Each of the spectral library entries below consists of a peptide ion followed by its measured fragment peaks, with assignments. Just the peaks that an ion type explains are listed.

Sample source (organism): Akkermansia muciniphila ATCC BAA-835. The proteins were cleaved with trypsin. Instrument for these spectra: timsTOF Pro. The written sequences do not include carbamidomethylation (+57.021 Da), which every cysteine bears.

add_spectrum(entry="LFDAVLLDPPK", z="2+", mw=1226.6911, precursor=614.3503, mz_values=[233.166,244.165,261.159,326.243,334.140,341.220,376.186,433.206,447.221,456.244,518.297,546.295,569.323,659.371,682.410,781.479,852.513,967.542,1114.614], intensity_values=[0.22,0.10,0.09,0.04,0.12,1.00,0.29,0.15,0.13,0.10,0.10,0.03,0.27,0.13,0.68,0.37,0.30,0.69,0.18], ann=["a(2)","y(2)","b(2)","int(VLL)","int(FDA)","y(3)","b(3)","int(FDAV)","b(4)","y(4)","a(5)","b(5)","y(5)","b(6)","y(6)","y(7)","y(8)","y(9)","y(10)"])
Confidence: almost certain

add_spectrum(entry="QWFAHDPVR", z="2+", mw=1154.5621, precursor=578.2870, mz_values=[287.150,297.133,315.144,324.131,354.216,371.240,444.201,445.185,462.211,471.198,486.265,514.256,533.246,569.277,623.324,653.279,670.310,694.361,785.332,841.429,1027.508,1155.567], intensity_values=[0.11,0.05,0.06,0.03,0.03,0.46,0.03,0.05,0.05,0.03,0.16,0.06,0.03,1.00,0.34,0.04,0.02,0.35,0.07,0.51,0.04,0.87], ann=["a(2)","b(2)-H2O","b(2)","int(AHD)","y(3)-NH3","y(3)","b(3)-H2O","b(3)-NH3","b(3)","int(FAHD)","y(4)","y(8)^2","b(4)","prec-H2O^2","y(5)","b(5)-NH3","b(5)","y(6)","b(6)","y(7)","y(8)","prec"])
Confidence: almost certain

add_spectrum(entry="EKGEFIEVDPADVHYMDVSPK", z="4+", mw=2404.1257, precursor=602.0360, mz_values=[331.195,383.192,399.151,411.198,426.195,430.265,444.208,453.552,538.260,573.264,591.276,676.333,676.362,679.823,686.347,704.354,815.391,821.388,833.402,839.399,976.455,1190.547,1261.583,1473.662,1572.734,1683.752,1701.773], intensity_values=[0.13,0.09,0.15,0.28,0.10,0.12,0.11,0.24,0.19,0.29,0.64,0.10,0.09,1.00,0.24,0.35,0.12,0.18,0.60,0.09,0.46,0.20,0.26,0.71,0.28,0.14,0.38], ann=["y(3)","int(VDPA)","int(DPAD)","y(7)-H2O^2","b(4)-H2O","y(4)","b(4)","y(12)^3","y(9)^2","b(5)-H2O","b(5)","y(6)","a(6)","y(12)^2","b(6)-H2O","b(6)","b(7)-H2O","y(7)-H2O","b(7)","y(7)","y(8)","y(10)","y(11)","y(13)","y(14)","y(15)-H2O","y(15)"])
Confidence: almost certain